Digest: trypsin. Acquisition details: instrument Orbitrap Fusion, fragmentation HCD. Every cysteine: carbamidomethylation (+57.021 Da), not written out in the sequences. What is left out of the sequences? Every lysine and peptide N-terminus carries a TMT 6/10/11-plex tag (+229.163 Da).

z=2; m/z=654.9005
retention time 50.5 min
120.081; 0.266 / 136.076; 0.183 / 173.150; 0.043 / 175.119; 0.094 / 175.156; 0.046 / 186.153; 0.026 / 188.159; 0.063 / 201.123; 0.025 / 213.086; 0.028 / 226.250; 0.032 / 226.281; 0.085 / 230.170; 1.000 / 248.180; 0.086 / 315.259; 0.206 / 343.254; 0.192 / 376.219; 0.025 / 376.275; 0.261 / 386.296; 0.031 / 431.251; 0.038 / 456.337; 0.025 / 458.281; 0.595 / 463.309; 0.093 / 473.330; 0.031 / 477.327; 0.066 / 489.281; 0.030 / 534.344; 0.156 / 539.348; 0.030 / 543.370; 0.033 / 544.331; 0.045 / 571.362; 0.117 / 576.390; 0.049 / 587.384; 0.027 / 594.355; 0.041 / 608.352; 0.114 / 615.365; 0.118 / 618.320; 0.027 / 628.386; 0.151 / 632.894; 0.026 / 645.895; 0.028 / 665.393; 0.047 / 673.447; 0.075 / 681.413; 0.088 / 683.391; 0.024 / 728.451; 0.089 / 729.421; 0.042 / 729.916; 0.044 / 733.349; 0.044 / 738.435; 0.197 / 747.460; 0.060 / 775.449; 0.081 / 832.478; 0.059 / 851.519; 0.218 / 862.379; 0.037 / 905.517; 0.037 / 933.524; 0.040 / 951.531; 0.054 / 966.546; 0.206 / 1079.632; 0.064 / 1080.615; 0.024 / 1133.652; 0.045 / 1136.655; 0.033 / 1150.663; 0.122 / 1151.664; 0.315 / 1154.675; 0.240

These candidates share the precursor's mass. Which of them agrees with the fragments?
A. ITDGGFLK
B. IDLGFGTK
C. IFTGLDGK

The peptide is IDLGFGTK (B). The b and y ion matches total 4 for A, 14 for B and 4 for C.

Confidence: 99%
Fragment ions:
- 376.275: y1
- 477.327: y2
- 534.344: y3
- 681.413: y4
- 738.435: y5
- 851.519: y6
- 966.546: y7
- 343.254: b1
- 458.281: b2
- 571.362: b3
- 628.386: b4
- 775.449: b5
- 832.478: b6
- 933.524: b7
- 315.259: a1
- 543.370: a3
- 747.460: a5
- 645.895: p-H2O(2+)
- 120.081: imm. F
- 230.170: intact tag